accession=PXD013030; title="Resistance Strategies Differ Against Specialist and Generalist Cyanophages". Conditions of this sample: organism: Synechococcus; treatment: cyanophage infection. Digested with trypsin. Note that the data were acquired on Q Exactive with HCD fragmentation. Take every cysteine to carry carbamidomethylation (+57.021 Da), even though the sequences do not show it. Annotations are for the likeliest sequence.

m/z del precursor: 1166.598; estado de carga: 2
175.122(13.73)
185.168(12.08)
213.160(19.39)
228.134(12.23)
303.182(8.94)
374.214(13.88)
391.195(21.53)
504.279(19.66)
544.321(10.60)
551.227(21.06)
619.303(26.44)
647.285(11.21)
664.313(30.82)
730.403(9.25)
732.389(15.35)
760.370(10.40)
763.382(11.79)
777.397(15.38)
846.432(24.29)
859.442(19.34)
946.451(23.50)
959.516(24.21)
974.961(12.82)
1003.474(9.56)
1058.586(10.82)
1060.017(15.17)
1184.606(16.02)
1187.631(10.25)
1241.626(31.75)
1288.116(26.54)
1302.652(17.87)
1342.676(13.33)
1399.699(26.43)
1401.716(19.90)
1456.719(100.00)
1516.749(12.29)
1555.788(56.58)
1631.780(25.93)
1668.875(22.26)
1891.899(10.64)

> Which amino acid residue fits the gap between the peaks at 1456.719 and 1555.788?
The spacing comes out at 99.069. That corresponds to valine (V), residue mass 99.068.

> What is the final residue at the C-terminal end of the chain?
R = arginine.

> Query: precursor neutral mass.
2331.181 Da, the result of (m/z minus 1.00728) times 2.

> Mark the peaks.
175.12 = y1 +R, 303.18 = y3 +GA, 374.21 = y4 +A, 544.32 = y6 +GI, 730.40 = y7 +W, 859.44 = y8 +E, 1184.61 = y11 +PLD, 1241.63 = y12 +G, 1342.68 = y13 +T, 1399.70 = y14 +G, 1456.72 = y15 +G, 1555.79 = y16 +V, 1668.88 = y17 +I, 228.13 = b2 +IN, 391.20 = b3 +Y, 551.23 = b4 +C, 664.31 = b5 +L, 777.40 = b6 +I, 647.29 = b5-17, 760.37 = b6-17, 213.16 = internal IV

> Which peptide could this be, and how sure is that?
#1 INYCLIVGGTGPLDEWGIAGAR (confidence 99%)

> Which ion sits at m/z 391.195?
The peak at m/z 391.195 is assigned to b3, which represents the first 3 residues (INY), charge 1+.

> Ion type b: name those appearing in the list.
b2, b3, b4, b5 and b6.

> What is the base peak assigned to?
Peak m/z 1456.719 -> y15: the last 15 residues (GGTGPLDEWGIAGAR), charge 1+.

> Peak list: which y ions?
y1, y3, y4, y6, y7, y8, y11, y12, y13, y14, y15, y16 and y17.